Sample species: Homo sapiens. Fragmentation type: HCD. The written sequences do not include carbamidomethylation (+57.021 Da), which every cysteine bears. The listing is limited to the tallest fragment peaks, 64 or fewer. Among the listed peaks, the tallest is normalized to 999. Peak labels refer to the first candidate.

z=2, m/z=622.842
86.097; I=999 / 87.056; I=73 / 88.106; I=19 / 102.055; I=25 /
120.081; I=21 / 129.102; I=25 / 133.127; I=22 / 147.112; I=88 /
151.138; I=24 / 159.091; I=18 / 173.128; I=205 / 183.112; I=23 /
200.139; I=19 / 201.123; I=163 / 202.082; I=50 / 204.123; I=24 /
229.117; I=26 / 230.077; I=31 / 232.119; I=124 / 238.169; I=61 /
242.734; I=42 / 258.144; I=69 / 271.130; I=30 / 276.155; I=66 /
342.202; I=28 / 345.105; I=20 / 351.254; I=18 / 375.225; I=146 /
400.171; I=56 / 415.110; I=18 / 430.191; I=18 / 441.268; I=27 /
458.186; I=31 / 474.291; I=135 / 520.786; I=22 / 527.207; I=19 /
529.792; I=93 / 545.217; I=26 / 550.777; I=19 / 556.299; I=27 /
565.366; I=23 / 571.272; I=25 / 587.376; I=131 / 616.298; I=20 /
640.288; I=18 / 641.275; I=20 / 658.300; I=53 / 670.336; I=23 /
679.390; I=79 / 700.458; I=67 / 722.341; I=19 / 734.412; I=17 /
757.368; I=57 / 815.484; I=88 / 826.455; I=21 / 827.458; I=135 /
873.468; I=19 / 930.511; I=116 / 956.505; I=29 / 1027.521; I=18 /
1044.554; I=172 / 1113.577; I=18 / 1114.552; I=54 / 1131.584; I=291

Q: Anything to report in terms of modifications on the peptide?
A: The answer is no.

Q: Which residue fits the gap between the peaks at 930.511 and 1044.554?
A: Delta = 114.043; match: asparagine (N) (residue mass 114.043).

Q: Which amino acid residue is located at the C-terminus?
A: Lysine, symbol K.

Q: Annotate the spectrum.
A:
* 147.112 = y1
* 276.155 = y2
* 375.225 = y3
* 474.291 = y4
* 587.376 = y5
* 700.458 = y6
* 815.484 = y7
* 930.511 = y8
* 1044.554 = y9
* 1131.584 = y10
* 201.123 = b2
* 430.191 = b4
* 545.217 = b5
* 658.300 = b6
* 129.102 = y1-H2O
* 258.144 = y2-H2O
* 1027.521 = y9-NH3
* 1113.577 = y10-H2O
* 1114.552 = y10-NH3
* 183.112 = b2-H2O
* 527.207 = b5-H2O
* 640.288 = b6-H2O
* 641.275 = b6-NH3
* 173.128 = a2
* 202.082 = SN internal
* 229.117 = DL internal
* 230.077 = ND internal
* 342.202 = DLL internal
* 345.105 = NDD internal
* 441.268 = DLLV internal
* 458.186 = NDDL internal
* 86.097 = immonium L/I
* 87.056 = immonium N
* 102.055 = immonium E

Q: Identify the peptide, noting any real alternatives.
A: ISNDDLLVVEK
Probability: 0.99

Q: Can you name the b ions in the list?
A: b2, b4, b5 and b6.

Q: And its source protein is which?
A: Myoferlin (MYOF, Q9NZM1), residues 557 to 567.

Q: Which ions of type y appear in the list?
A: y1, y2, y3, y4, y5, y6, y7, y8, y9 and y10.